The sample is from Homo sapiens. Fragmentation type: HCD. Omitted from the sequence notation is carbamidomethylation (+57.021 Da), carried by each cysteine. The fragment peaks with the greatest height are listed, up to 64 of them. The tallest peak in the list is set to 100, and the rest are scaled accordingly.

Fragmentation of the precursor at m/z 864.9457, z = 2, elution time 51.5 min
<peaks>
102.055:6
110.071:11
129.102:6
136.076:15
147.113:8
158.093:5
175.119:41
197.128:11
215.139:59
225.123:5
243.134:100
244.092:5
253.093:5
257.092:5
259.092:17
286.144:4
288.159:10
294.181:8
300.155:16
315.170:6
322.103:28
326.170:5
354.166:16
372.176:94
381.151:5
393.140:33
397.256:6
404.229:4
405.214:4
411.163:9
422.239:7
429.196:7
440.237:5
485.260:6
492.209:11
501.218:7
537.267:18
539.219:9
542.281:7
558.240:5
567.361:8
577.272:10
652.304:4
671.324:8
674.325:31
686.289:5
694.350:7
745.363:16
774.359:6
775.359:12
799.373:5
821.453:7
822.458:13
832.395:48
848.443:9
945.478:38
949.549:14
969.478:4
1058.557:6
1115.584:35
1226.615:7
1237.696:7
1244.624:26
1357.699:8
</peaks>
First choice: IEEIEGLISAHDQFK (99%)
Precursor error: +2.2 ppm
Protein: Alpha-actinin-4 (ACTN4, O43707)
Order taken from the database: I1-E2
Peak annotations: {"immonium E": 102.055, "immonium H": 110.071, "y1-H2O+": 129.102, "y1+": 147.113, "a2+": 215.139, "b2-H2O+": 225.123, "b2+": 243.134, "internal DQ": 244.092, "internal HD": 253.093, "internal EE": 259.092, "y2+": 294.181, "internal IEG": 300.155, "b3-H2O+": 354.166, "b3+": 372.176, "internal HDQ": 381.151, "y3-H2O+": 404.229, "y3-NH3+": 405.214, "internal SAHD": 411.163, "y3+": 422.239, "internal EIEG": 429.196, "b4+": 485.260, "internal EEIE": 501.218, "y4+": 537.267, "b6+": 671.324, "y5+": 674.325, "y6+": 745.363, "y7+": 832.395, "y8+": 945.478, "y9+": 1058.557, "y10+": 1115.584, "y11-H2O+": 1226.615, "y11+": 1244.624, "y12+": 1357.699}